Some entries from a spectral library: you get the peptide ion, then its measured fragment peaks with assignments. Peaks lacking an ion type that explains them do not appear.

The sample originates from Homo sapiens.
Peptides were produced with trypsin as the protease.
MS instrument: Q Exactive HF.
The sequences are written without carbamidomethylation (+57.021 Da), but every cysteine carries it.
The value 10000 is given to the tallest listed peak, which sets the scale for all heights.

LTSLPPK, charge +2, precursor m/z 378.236
BEGIN PEAKS
(129.102 m/z, 3647) [y1-H2O]
(130.086 m/z, 1026) [y1-NH3]
(147.113 m/z, 1619) [y1]
(187.144 m/z, 2139) [a2]
(197.128 m/z, 792) [b2-H2O]
(215.139 m/z, 817) [b2]
(226.155 m/z, 428) [y2-H2O]
(244.166 m/z, 2817) [y2]
(284.161 m/z, 646) [b3-H2O]
(323.209 m/z, 498) [y3-H2O]
(341.218 m/z, 10000) [y3]
(454.306 m/z, 402) [y4]
(541.337 m/z, 867) [y5]
(642.383 m/z, 1639) [y6]
END PEAKS
Probability correct: 0.99

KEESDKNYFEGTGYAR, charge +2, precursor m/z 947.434
BEGIN PEAKS
(175.119 m/z, 3010) [y1]
(240.134 m/z, 2013) [b2-H2O]
(241.117 m/z, 403) [b2-NH3]
(244.129 m/z, 548) [int. DK]
(246.156 m/z, 847) [y2]
(258.144 m/z, 700) [b2]
(369.176 m/z, 1051) [b3-H2O]
(387.187 m/z, 1677) [b3]
(456.210 m/z, 524) [b4-H2O]
(466.241 m/z, 1378) [y4]
(474.218 m/z, 650) [b4]
(567.290 m/z, 722) [y5]
(571.236 m/z, 849) [b5-H2O]
(572.223 m/z, 469) [b5-NH3]
(589.246 m/z, 4890) [b5]
(624.310 m/z, 5698) [y6]
(653.317 m/z, 634) [y11^2+]
(699.333 m/z, 433) [b6-H2O]
(717.341 m/z, 3523) [b6]
(753.352 m/z, 3733) [y7]
(809.860 m/z, 1340) [y14-H2O^2+]
(813.373 m/z, 1614) [b7-H2O]
(814.364 m/z, 1215) [b7-NH3]
(818.865 m/z, 3147) [y14^2+]
(831.385 m/z, 1079) [b7]
(874.384 m/z, 1356) [y15-H2O^2+]
(883.388 m/z, 3579) [y15^2+]
(900.420 m/z, 7021) [y8]
(938.429 m/z, 4702) [precursor-H2O^2+]
(938.924 m/z, 9014) [precursor-NH3^2+]
(966.451 m/z, 486) [a8]
(977.420 m/z, 532) [b8-NH3]
(994.449 m/z, 1698) [b8]
(1063.484 m/z, 7671) [y9]
(1141.513 m/z, 974) [b9]
(1160.501 m/z, 934) [y10-NH3]
(1177.527 m/z, 10000) [y10]
(1270.558 m/z, 1730) [b10]
(1288.593 m/z, 518) [y11-NH3]
(1305.621 m/z, 6787) [y11]
(1420.651 m/z, 2532) [y12]
(1428.633 m/z, 488) [b12]
(1507.681 m/z, 4419) [y13]
(1619.685 m/z, 423) [y14-NH3]
(1636.725 m/z, 2358) [y14]
(1719.762 m/z, 537) [b15]
(1765.772 m/z, 1373) [y15]
END PEAKS
Probability correct: 0.99

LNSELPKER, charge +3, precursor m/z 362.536
BEGIN PEAKS
(112.087 m/z, 979) [Imm-R-NH3]
(158.092 m/z, 1130) [y1-NH3]
(175.119 m/z, 6694) [y1]
(211.108 m/z, 516) [b2-NH3]
(265.158 m/z, 1821) [y4^2+]
(286.150 m/z, 2211) [y2-H2O]
(304.160 m/z, 736) [y2]
(321.701 m/z, 825) [y5^2+]
(429.738 m/z, 769) [y7^2+]
(432.257 m/z, 806) [y3]
(478.246 m/z, 936) [y8-NH3^2+]
(486.762 m/z, 586) [y8^2+]
(512.283 m/z, 750) [y4-NH3]
(529.309 m/z, 10000) [y4]
(642.393 m/z, 2829) [y5]
(771.437 m/z, 1431) [y6]
(858.464 m/z, 571) [y7]
END PEAKS
Probability correct: 0.99

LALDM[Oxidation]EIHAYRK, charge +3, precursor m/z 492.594
BEGIN PEAKS
(110.071 m/z, 4348) [Imm-H]
(112.087 m/z, 764) [Imm-R-NH3]
(129.102 m/z, 6572) [y1-H2O]
(130.086 m/z, 2253) [y1-NH3]
(136.076 m/z, 4302) [Imm-Y]
(147.113 m/z, 4216) [y1]
(157.133 m/z, 10000) [a2]
(185.129 m/z, 4082) [b2]
(201.124 m/z, 1033) [int. LD-CO]
(229.119 m/z, 935) [int. LD]
(263.071 m/z, 760) [int. DM[Oxidation]]
(337.692 m/z, 1078) [y5^2+]
(392.115 m/z, 987) [int. DM[Oxidation]E]
(466.276 m/z, 1065) [y3]
(500.277 m/z, 1252) [y8-CH4SO^2+]
(505.199 m/z, 875) [int. LDM[Oxidation]E]
(532.272 m/z, 1393) [y8^2+]
(537.315 m/z, 2839) [y4]
(557.784 m/z, 2323) [y9-CH4SO^2+]
(589.785 m/z, 2510) [y9^2+]
(614.328 m/z, 2969) [y10-CH4SO^2+]
(646.331 m/z, 1874) [y10^2+]
(649.849 m/z, 1345) [y11-CH4SO^2+]
(650.348 m/z, 1893) [y11-CH4SO^2+ 13C]
(674.374 m/z, 6489) [y5]
(681.849 m/z, 1721) [y11^2+]
(787.458 m/z, 1902) [y6]
(916.507 m/z, 1375) [y7]
(999.539 m/z, 692) [y8-CH4SO]
(1114.570 m/z, 1102) [y9-CH4SO]
END PEAKS
Probability correct: 0.99

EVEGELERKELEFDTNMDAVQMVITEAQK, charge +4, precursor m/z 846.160
BEGIN PEAKS
(120.081 m/z, 2491) [Imm-F]
(129.102 m/z, 2076) [y1-H2O]
(130.086 m/z, 1142) [y1-NH3]
(143.118 m/z, 1214) [int. AV-CO]
(147.113 m/z, 2178) [y1]
(171.114 m/z, 890) [int. AV]
(187.072 m/z, 905) [int. EG]
(201.124 m/z, 4211) [a2]
(211.108 m/z, 1824) [b2-H2O]
(215.140 m/z, 1181) [int. IT]
(228.134 m/z, 1958) [int. VQ]
(229.118 m/z, 1687) [b2]
(257.161 m/z, 939) [y2-H2O]
(258.144 m/z, 1344) [y2-NH3]
(260.106 m/z, 844) [int. QM]
(275.172 m/z, 1415) [y2]
(346.209 m/z, 2930) [y3]
(359.174 m/z, 1027) [int. VQM]
(475.252 m/z, 2461) [y4]
(515.274 m/z, 2878) [y9-H2O^2+]
(576.299 m/z, 6968) [y5]
(689.384 m/z, 10000) [y6]
(788.452 m/z, 7739) [y7]
(843.904 m/z, 908) [b14-NH3^2+]
(852.411 m/z, 1715) [b14^2+]
(893.931 m/z, 817) [b15-H2O^2+]
(902.934 m/z, 944) [b15^2+]
(919.492 m/z, 7192) [y8]
(942.448 m/z, 1522) [b8]
(950.952 m/z, 2805) [b16-H2O^2+]
(959.957 m/z, 3311) [b16^2+]
(1025.481 m/z, 1101) [b17^2+]
(1029.546 m/z, 845) [y9-H2O]
(1030.526 m/z, 3057) [y9-NH3]
(1047.551 m/z, 5356) [y9]
(1073.995 m/z, 1748) [b18-H2O^2+]
(1082.996 m/z, 8174) [b18^2+]
(1109.514 m/z, 1304) [b19-H2O^2+]
(1109.997 m/z, 2372) [b19-NH3^2+]
(1118.513 m/z, 6426) [b19^2+]
(1146.610 m/z, 909) [y10]
(1168.052 m/z, 1661) [b20^2+]
(1199.587 m/z, 858) [b10]
(1223.565 m/z, 926) [b21-NH3^2+]
(1232.067 m/z, 1741) [b21^2+]
(1441.713 m/z, 1025) [b12]
END PEAKS
Probability correct: 0.99

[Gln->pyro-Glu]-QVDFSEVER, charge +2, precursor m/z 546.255
BEGIN PEAKS
(112.087 m/z, 133) [Imm-R-NH3]
(120.081 m/z, 10000) [Imm-F]
(158.092 m/z, 311) [y1-NH3]
(175.119 m/z, 2656) [y1]
(183.113 m/z, 2996) [a2]
(199.070 m/z, 135) [int. SE-H2O]
(201.124 m/z, 280) [int. EV-CO]
(207.113 m/z, 368) [int. FS-CO]
(211.108 m/z, 1434) [b2]
(217.081 m/z, 285) [int. SE]
(217.099 m/z, 200) [int. FS-H2O]
(229.118 m/z, 267) [int. EV]
(235.108 m/z, 2615) [int. FS]
(263.104 m/z, 373) [int. DF]
(287.134 m/z, 469) [y2-NH3]
(298.141 m/z, 264) [a3]
(304.162 m/z, 1229) [y2]
(316.151 m/z, 160) [int. SEV]
(326.135 m/z, 1545) [b3]
(332.124 m/z, 274) [int. DFS-H2O]
(350.135 m/z, 216) [int. DFS]
(386.206 m/z, 309) [y3-NH3]
(403.230 m/z, 2329) [y3]
(445.208 m/z, 397) [a4]
(473.203 m/z, 190) [b4]
(514.261 m/z, 434) [y4-H2O]
(532.273 m/z, 2437) [y4]
(542.221 m/z, 276) [b5-H2O]
(560.230 m/z, 208) [b5]
(601.293 m/z, 503) [y5-H2O]
(619.305 m/z, 9395) [y5]
(748.364 m/z, 246) [y6-H2O]
(766.373 m/z, 1648) [y6]
(863.387 m/z, 267) [y7-H2O]
(881.400 m/z, 1010) [y7]
END PEAKS
Probability correct: 0.99